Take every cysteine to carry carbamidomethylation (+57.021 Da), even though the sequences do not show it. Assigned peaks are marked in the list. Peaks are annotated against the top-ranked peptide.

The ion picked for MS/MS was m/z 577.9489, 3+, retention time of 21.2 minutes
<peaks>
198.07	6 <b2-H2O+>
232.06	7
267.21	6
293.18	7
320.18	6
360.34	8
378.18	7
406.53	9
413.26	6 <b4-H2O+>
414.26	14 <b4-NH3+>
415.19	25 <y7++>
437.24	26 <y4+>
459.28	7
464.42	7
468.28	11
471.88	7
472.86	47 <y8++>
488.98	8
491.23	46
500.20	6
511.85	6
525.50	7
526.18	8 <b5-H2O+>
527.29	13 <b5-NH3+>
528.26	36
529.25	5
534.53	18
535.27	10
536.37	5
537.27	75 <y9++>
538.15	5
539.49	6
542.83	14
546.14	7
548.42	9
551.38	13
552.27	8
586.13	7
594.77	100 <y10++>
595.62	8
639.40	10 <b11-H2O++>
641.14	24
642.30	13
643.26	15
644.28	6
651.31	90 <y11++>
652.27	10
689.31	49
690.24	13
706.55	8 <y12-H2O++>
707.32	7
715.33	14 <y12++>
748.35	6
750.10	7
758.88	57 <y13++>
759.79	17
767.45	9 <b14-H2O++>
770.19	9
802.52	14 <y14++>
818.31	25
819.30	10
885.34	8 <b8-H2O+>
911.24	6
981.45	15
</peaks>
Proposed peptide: QSSQLDEDR(+6)TEAANR(+6) 99%
PTMs: a heavy SILAC label on R9 and a heavy SILAC label on R15 | Calculated monoisotopic mass: 1730.8222 Da | Cleavages seen: 9 of 14 | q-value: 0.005 | Protein match: Serine-protein kinase ATM (ATM, Q13315) | Location: 2590-2604 | Taxon: Homo sapiens

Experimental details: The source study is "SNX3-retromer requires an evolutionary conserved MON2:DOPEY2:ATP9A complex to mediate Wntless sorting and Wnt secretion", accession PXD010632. Taxonomy: Homo sapiens. Conditions of this sample: strain: RPE-1; material: cell lysate; extract: GFP nanotrap immunoprecipitation; silac channels: GFP (light), GFP-SNX3 (medium), GFP-SNX12 (heavy). Proteolytic enzyme: trypsin. MS instrument: LTQ Orbitrap Velos | fragmentation: CID. The fragment scans are low resolution (about ±0.5 m/z).